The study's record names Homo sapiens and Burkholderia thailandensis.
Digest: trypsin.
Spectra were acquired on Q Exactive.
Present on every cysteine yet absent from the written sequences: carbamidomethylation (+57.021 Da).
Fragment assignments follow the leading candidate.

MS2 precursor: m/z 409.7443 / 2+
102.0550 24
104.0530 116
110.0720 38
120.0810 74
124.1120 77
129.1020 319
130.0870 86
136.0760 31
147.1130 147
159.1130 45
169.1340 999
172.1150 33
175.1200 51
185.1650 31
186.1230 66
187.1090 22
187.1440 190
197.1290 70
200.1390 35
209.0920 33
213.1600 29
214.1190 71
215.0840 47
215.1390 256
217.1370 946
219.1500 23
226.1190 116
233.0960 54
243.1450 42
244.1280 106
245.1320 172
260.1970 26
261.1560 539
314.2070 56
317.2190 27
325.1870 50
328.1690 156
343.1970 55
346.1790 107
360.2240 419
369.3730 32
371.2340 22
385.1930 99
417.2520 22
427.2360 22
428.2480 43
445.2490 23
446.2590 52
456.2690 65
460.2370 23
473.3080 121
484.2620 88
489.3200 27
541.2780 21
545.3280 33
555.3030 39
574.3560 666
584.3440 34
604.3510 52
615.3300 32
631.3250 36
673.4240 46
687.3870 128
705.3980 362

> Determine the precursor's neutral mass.
817.474 Da, obtained as 2 × (m/z − 1.00728).

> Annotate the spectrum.
y1 +K = 147.1130, y2 +N = 261.1560, y3 +V = 360.2240, y4 +I = 473.3080, y5 +T = 574.3560, y6 +M = 705.3980, b2 +IM = 245.1320, b3 +T = 346.1790, y1-H2O = 129.1020, y1-NH3 = 130.0870, y2-H2O = 243.1450, y2-NH3 = 244.1280, y3-NH3 = 343.1970, y6-H2O = 687.3870, b3-H2O = 328.1690, a2 = 217.1370, internal IV-CO = 185.1650, internal VN-CO = 186.1230, internal TI-CO = 187.1440, internal TI-H2O = 197.1290, internal IV = 213.1600, internal VN = 214.1190, internal MT-H2O = 215.0840, internal TI = 215.1390, internal MT = 233.0960, internal TIV = 314.2070, internal TIVN = 428.2480, internal MTIV = 445.2490, imm. M = 104.0530

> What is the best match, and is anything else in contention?
IMTIVNK
Probability: 99%
Alternatives: none

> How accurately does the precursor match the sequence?
The calculated m/z is 409.7439, so the error is +1.1 ppm.

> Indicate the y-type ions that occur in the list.
y1, y2, y3, y4, y5 and y6.

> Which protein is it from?
Toluene tolerance, Ttg2 family protein (C7S16_3991, A0AAW9CYM8, Burkholderia thailandensis), residues 58 to 64.

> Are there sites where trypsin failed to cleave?
The peptide contains none.